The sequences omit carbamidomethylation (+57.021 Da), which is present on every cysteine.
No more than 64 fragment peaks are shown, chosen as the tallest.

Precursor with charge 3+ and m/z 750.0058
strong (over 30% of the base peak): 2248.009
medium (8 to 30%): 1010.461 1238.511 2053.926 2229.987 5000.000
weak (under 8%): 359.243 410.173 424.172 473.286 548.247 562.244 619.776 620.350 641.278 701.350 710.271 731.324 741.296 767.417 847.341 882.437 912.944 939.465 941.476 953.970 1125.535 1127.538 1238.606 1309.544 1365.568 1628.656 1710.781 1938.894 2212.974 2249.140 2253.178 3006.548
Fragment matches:
y3 +AIR 359.243
y4 +N 473.286
y5 +F 620.350
y6 +F 767.417
y7 +D 882.437
y8 +G 939.465
y10 +DA 1125.535
y11 +L 1238.606
y12^2+ +Y 701.350
y15 +GDH 1710.781
y17 +DL 1938.894
y18 +D 2053.926
b7 710.271
b8 +H 847.341
b8^2+ 424.172
b10^2+ +YL 562.244
b11 +D 1238.511
b12 +A 1309.544
b14^2+ +GD 741.296
b15 +F 1628.656
precursor 2248.009
internal DFF 410.173
Leading candidate: GHDDLGDHYLDAGDFFNAIR (99%)
Mods: none
Error: -1.1 ppm
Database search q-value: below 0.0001
Residues the ladder does not order: G1-H2, D4-L5, G6-D7, A18-R20

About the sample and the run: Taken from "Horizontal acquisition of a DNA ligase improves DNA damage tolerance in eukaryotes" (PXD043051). Sampled organism(s): Adineta vaga. Conditions of this sample: material: whole animal soluble protein extract. Peptides were generated by digestion with trypsin. The data come from timsTOF Pro.